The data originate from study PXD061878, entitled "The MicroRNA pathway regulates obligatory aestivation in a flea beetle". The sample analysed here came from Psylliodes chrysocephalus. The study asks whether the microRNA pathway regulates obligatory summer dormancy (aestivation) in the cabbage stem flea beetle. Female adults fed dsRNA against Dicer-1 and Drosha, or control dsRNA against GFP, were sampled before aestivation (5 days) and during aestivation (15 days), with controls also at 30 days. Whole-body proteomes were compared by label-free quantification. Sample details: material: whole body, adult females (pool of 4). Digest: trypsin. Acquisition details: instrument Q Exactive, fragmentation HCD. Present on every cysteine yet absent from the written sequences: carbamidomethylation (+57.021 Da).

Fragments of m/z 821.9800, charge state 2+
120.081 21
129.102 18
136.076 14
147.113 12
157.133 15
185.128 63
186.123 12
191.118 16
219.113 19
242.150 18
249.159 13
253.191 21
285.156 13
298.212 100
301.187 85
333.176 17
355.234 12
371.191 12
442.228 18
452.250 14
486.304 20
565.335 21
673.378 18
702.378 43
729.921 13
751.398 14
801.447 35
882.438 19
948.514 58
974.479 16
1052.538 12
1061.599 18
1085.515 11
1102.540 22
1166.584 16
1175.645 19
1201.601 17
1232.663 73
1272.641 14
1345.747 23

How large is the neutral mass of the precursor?
1641.945 Da; that is (m/z − 1.00728) times 2.

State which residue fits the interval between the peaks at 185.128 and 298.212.
Delta = 113.084; match: leucine or isoleucine (L/I) (residue mass 113.084).

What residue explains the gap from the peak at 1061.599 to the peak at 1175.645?
Measured gap 114.046 versus residue mass 114.043: a match to asparagine (N).

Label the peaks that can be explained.
147.113 y1 +K
301.187 y3 +PG
486.304 y5 +GK
702.378 y7 +SE
801.447 y8 +V
948.514 y9 +F
1061.599 y10 +L
1175.645 y11 +N
1232.663 y12 +G
1345.747 y13 +L
673.378 y13^2
729.921 y14^2 +L
185.128 b2 +LA
298.212 b3 +L
129.102 y1-18
186.123 y2-18
565.335 b6-17
157.133 a2
285.156 int LGN
355.234 int ALLG
120.081 Imm-F

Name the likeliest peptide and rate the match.
- LALLGNLFVSEGKPGK (0.99)
Looks chimeric with: AGLEAVQDVEQAVADK/2 at m/z 821.92, with b3 242.150, y3 333.176, b4 371.191, b5 442.228, y9 974.479, y10 1102.540, y11 1201.601, y12 1272.641